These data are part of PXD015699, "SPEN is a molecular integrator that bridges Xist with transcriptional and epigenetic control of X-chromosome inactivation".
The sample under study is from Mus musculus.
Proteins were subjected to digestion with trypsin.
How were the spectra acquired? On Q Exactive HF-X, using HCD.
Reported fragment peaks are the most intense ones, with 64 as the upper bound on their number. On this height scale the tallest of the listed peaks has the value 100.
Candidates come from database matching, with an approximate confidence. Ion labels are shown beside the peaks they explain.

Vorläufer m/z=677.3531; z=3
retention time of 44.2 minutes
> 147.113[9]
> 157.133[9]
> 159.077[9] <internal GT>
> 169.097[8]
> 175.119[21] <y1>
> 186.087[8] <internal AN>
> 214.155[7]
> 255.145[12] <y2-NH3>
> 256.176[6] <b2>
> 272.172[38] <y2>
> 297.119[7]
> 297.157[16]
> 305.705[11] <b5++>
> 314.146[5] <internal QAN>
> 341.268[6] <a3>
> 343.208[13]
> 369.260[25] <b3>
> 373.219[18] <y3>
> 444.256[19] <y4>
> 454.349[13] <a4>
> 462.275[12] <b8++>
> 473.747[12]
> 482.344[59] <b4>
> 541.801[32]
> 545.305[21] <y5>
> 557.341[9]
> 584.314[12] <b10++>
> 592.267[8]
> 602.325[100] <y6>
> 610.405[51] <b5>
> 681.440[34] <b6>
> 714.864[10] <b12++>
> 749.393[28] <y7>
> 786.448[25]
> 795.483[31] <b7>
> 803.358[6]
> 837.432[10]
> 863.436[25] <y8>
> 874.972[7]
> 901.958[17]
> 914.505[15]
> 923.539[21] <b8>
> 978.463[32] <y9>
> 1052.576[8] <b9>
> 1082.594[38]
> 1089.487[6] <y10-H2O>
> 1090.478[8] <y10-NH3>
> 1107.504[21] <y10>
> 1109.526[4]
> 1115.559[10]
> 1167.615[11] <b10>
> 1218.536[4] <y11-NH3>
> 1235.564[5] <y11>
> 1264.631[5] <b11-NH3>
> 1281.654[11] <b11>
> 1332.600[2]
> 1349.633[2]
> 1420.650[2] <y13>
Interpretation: RVLIQANQEDNFGTATPR
Confidence in the match: 0.99
Mods: none; Precursor mass error: +1.7 ppm; Matched intensity: 73%; Bonds covered: 16 of 17; Observed mass: 2029.037 Da; Order not shown by the fragments: R1-V2